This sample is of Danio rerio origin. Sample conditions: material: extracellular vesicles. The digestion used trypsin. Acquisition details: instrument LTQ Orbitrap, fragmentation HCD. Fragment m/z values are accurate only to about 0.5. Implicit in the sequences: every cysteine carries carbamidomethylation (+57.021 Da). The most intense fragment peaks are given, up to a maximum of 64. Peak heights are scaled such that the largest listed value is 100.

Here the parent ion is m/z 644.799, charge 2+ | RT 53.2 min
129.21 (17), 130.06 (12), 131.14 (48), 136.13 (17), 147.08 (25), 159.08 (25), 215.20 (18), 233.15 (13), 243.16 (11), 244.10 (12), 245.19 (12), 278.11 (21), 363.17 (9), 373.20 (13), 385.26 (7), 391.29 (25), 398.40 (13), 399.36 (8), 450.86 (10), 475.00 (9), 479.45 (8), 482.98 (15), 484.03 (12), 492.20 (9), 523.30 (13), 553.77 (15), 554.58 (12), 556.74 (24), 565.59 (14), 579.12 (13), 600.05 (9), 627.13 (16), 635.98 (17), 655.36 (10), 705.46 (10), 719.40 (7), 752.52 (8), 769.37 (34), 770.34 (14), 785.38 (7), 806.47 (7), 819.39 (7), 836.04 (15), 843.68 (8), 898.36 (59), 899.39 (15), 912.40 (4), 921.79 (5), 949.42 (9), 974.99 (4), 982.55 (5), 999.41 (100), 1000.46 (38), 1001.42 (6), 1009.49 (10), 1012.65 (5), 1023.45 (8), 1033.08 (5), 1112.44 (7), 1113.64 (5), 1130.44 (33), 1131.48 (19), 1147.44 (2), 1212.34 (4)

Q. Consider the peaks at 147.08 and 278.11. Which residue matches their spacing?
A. Taking the difference yields 131.03, in agreement with methionine (M), residue mass 131.04.

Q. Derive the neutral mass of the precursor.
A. Neutral mass: 1287.583 Da; formula: (m/z − 1.00728) × 2.

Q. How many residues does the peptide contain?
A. Length: 11 residues.

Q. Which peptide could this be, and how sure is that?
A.
* SAMTENTYLMK - 0.99

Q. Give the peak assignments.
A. 999.41 y8, 898.36 y7 or b8, 131.14 a2, 1000.46 y8 isotope, 769.37 y6, 1130.44 y9, 159.08 b2, 391.29 y3, 147.08 y1, 278.11 y2, 1131.48 y9 isotope, 635.98 precursor-H2O^2, 136.13 imm. Y, 770.34 y6 isotope, 373.20 y3-H2O or b4-H2O, 655.36 y5, 492.20 a5, 363.17 a4, 385.26 y6^2, 1112.44 y9-H2O, 982.55 y8-NH3, 1113.64 y9-H2O isotope

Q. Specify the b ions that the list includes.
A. b2.

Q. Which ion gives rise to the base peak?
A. The ion observed at m/z 999.41 is y8. It represents the last 8 residues (TENTYLMK), charge 1+.